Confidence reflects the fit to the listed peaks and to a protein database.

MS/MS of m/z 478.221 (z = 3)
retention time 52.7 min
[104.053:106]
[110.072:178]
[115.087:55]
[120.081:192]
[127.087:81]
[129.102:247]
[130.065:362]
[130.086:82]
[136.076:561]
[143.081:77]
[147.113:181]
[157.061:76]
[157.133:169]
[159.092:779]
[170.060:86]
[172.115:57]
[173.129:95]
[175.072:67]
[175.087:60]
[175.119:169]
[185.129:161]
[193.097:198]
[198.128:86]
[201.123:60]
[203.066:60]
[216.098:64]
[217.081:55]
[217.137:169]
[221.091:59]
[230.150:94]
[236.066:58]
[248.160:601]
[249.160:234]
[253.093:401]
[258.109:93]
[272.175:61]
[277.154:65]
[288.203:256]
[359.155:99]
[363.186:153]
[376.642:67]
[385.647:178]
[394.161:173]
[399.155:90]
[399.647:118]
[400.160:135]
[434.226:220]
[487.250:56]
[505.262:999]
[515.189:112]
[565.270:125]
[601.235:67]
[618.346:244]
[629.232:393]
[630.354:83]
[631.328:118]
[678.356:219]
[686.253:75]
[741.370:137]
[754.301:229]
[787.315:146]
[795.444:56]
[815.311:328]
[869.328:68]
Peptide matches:
* DHFDNWLAADTK: 99%
Matched intensity: 59% | Cleavages seen: 10 of 11 | Protein match: DNA topoisomerase 4 subunit B (parE, A1B339) | Taxon: Paracoccus denitrificans | Order not shown by the fragments: D1-H2
Peak assignments: 110.072 = immonium H, 115.087 = AA-CO internal, 120.081 = immonium F, 129.102 = y(1)-H2O, 130.086 = y(1)-NH3, 143.081 = AA internal, 147.113 = y(1), 157.133 = LA-CO internal, 159.092 = immonium W, 185.129 = LA internal, 217.081 = DT internal, 230.150 = y(2)-H2O, 248.160 = y(2), 253.093 = b(2), 258.109 = AAD internal, 359.155 = AADT internal, 363.186 = y(3), 399.155 = b(6)-H2O^2, 399.647 = b(6)-NH3^2, 400.160 = b(3), 434.226 = y(4), 487.250 = y(5)-H2O, 505.262 = y(5), 515.189 = b(4), 601.235 = a(5), 618.346 = y(6), 629.232 = b(5), 787.315 = a(6), 815.311 = b(6)

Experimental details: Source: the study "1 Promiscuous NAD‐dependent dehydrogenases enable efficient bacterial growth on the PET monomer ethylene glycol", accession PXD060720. Biological source: Paracoccus denitrificans SD1. The sample: material: cells. Proteins were proteolysed with trypsin. Fragment spectra were generated by HCD and measured on Orbitrap Exploris 480.